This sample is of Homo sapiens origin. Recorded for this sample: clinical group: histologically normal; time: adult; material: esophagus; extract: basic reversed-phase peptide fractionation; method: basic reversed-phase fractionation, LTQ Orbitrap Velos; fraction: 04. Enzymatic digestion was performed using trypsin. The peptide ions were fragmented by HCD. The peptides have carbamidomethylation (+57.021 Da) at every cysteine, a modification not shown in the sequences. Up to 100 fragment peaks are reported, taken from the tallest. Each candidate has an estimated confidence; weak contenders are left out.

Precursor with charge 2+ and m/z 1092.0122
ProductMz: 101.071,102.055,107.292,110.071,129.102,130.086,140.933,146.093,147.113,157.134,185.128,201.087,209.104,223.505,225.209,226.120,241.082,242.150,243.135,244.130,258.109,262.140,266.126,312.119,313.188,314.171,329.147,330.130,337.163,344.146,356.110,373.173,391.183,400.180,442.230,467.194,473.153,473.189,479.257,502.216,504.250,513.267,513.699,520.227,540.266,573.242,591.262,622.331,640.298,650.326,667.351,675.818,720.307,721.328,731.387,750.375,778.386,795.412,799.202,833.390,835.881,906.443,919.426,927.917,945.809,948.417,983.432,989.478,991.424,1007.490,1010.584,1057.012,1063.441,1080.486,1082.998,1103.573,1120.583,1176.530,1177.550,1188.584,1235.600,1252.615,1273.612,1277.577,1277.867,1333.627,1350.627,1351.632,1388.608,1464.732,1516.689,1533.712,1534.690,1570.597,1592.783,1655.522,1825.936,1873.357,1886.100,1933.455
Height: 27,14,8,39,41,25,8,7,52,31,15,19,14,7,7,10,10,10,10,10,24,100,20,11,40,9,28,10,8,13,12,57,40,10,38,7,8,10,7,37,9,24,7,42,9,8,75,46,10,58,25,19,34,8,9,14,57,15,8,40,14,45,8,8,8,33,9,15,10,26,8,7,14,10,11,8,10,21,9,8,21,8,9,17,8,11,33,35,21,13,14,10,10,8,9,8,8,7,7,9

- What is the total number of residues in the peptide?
  It has 19 residues.

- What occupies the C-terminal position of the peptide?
  Residue: lysine (K).

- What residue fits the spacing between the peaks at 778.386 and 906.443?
  The difference is 128.057, which corresponds to glutamine (Q), residue mass 128.059.

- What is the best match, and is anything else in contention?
  ALQEAHQQTLDDLQ[Deamidated]AEEDK, probability 99%

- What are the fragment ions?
  - 262.14: y_2
- 591.26: y_5
- 650.33: b_6
- 778.39: b_7
- 373.17: y_3-H2O
- 147.11: y_1
- 622.33: a_6
- 906.44: b_8
- 520.23: y_4
- 129.10: y_1-H2O
- 313.19: b_3
- 391.18: y_3
- 833.39: y_7
- 110.07: H immonium
- 442.23: b_4
- 502.22: y_4-H2O
- 1351.63: b_12 iso1
- 720.31: y_6
- 1350.63: b_12
- 948.42: y_8
- 157.13: a_2
- 329.15: int(QEA)
- 101.07: Q immonium
- 1007.49: b_9
- 130.09: y_1-NH3
- 513.27: b_5
- 258.11: int(QE)
- 1235.60: b_11
- 1388.61: y_12-NH3
- 1176.53: y_10
- 266.13: int(HQ)
- 201.09: int(EA)
- 675.82: b_12++
- 1277.58: y_11
- 989.48: b_9-H2O
- 185.13: b_2
- 1063.44: y_9
- 209.10: int(AH)
- 835.88: y_14++
- 102.06: E immonium
- 344.15: int(LDD)
- 1083.00: prec-H2O++
- 312.12: int(Q[Deamidated]AE-H2O)
- 244.13: y_2-H2O
- 473.19: int(DDLQ[Deamidated])
- 1120.58: b_10
- 242.15: int(LQ)
- 330.13: int(Q[Deamidated]AE)
- 243.14: int(LQ[Deamidated])
- 504.25: b_9++
- 314.17: int(LQ[Deamidated]A)
- 337.16: int(AHQ)

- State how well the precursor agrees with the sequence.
  The calculated m/z comes out at 1092.0086, for an error of +3.3 ppm.

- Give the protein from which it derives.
  Myosin-2 (MYH2, Q9UKX2), residues 1004 to 1022 (not unique: other genes encoding it, 1).

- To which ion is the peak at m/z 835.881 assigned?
  Ion y_14++ is the peak at m/z 835.881: the last 14 residues (HQQTLDDLQAEEDK), charge 2+.

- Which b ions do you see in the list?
  b2, b3, b4, b5, b6, b7, b8, b9, b10, b11 and b12.